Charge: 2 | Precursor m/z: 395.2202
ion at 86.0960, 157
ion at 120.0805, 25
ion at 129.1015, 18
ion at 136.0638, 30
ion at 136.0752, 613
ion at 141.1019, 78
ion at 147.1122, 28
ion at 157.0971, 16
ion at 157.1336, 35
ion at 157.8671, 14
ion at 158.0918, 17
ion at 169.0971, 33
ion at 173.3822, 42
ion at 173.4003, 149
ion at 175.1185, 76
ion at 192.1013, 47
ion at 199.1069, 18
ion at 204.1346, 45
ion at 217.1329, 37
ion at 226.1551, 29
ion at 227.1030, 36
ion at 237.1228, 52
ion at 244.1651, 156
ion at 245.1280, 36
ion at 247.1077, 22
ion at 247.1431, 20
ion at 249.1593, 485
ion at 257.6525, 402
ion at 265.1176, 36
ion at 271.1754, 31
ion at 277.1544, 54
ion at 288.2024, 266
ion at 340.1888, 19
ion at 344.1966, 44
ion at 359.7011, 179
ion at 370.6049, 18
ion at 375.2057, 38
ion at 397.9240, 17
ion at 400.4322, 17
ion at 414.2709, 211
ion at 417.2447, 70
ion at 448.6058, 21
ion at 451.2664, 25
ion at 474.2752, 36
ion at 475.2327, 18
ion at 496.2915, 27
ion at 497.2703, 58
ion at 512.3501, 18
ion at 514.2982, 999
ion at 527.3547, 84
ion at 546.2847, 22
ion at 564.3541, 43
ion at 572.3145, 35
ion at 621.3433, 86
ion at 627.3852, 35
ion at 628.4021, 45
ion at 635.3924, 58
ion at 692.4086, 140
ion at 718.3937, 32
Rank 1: APFVMPK
ID confidence: fairly high, 90%
Mods: none
Theoretical neutral mass: 788.4255 Da
Mass error: +0.5 ppm
Bonds covered: 6 of 6
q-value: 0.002
Protein match: Beta-ketoadipyl-CoA thiolase (paaJ, A0A0D8FRY3)
Measured neutral mass: 788.426 Da
Order taken from the database: none
Annotation: 359.7011 -> y6²⁺, 244.1651 -> y2, 621.3433 -> y5, 141.1019 -> a2, 375.2057 -> y3, 474.2752 -> y4, 169.0971 -> b2, 718.3937 -> y6, 226.1551 -> y2-H2O, 147.1122 -> y1, 120.0805 -> immonium F, 129.1015 -> y1-H2O

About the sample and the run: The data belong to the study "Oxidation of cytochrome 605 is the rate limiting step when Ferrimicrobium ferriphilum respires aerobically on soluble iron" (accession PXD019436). Species of origin: Ferrimicrobium acidiphilum DSM 19497. Digestion protease: trypsin. Instrument: Orbitrap Fusion; fragmentation: HCD.